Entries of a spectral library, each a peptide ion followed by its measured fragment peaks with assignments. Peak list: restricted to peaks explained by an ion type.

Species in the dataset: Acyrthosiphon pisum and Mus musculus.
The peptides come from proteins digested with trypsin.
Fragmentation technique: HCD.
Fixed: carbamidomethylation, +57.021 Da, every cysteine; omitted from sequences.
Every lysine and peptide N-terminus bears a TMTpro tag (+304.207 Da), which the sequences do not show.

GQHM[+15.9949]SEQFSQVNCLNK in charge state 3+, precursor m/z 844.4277
110.07 32.6 "H immonium"
305.21 22.1 "whole tag"
314.18 26.0 "b3^2+"
387.70 29.3 "b4^2+"
431.21 19.5 "b5^2+"
451.32 59.6 "y1"
490.29 31.6 "b2"
495.74 45.1 "b6^2+"
559.76 95.1 "b7^2+"
565.36 100.0 "y2"
599.36 21.3 "a3"
627.35 47.1 "b3"
633.30 48.8 "b8^2+"
667.81 47.7 "b9-H2O^2+"
676.82 28.5 "b9^2+"
678.45 57.8 "y3"
731.84 32.4 "b10-H2O^2+"
740.84 35.8 "b10^2+"
774.39 17.4 "b4"
838.48 44.9 "y4"
926.47 16.6 "b6-CH4SO"
935.50 17.1 "y5-NH3"
952.52 87.6 "y5"
990.46 19.9 "b6"
1051.59 32.4 "y6"
P(correct): 0.99

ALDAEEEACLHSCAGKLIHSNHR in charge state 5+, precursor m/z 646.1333
110.07 22.2 "H immonium"
173.09 5.3 "internal AE-CO"
175.12 18.4 "y1"
201.09 8.5 "internal AE"
241.08 7.3 "internal EE-H2O"
259.09 7.5 "internal EE"
376.25 43.7 "b1"
489.34 31.5 "b2"
513.25 15.4 "y4"
604.36 100.0 "b3"
607.66 14.4 "y13^3+"
650.31 28.1 "y5"
675.40 52.9 "b4"
683.41 6.6 "y9^2+"
698.70 10.5 "y15^3+"
718.92 7.7 "y10^2+"
722.38 18.8 "y16^3+"
763.40 10.3 "y6"
765.39 16.4 "y17^3+"
798.94 13.1 "y11^2+"
804.44 27.0 "b5"
808.40 22.2 "y18^3+"
833.94 5.4 "y12-NH3^2+"
842.46 35.3 "y12^2+"
851.42 7.3 "y19^3+"
876.48 6.1 "y7"
910.99 20.2 "y13^2+"
933.49 6.2 "b6"
967.53 4.9 "y14^2+"
P(correct): 0.99

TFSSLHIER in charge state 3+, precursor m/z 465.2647
110.07 100.0 "H immonium"
120.08 66.5 "F immonium"
175.12 43.4 "y1"
223.16 17.1 "internal LH-CO"
251.15 16.8 "internal LH"
277.66 37.2 "y4^2+"
304.16 18.2 "y2"
305.21 9.4 "whole tag"
378.27 5.2 "a1"
406.26 48.8 "b1"
417.25 52.1 "y3"
537.28 6.9 "y4-NH3"
553.33 24.6 "b2"
554.30 58.9 "y4"
622.35 18.4 "b3-H2O"
640.36 23.6 "b3"
667.39 13.3 "y5"
699.40 11.9 "a4"
709.38 23.8 "b4-H2O"
727.39 33.6 "b4"
754.42 17.0 "y6"
812.48 5.3 "a5"
840.48 9.3 "b5"
841.45 19.1 "y7"
988.52 15.7 "y8"
989.52 16.4 "y8 iso1"
P(correct): 0.99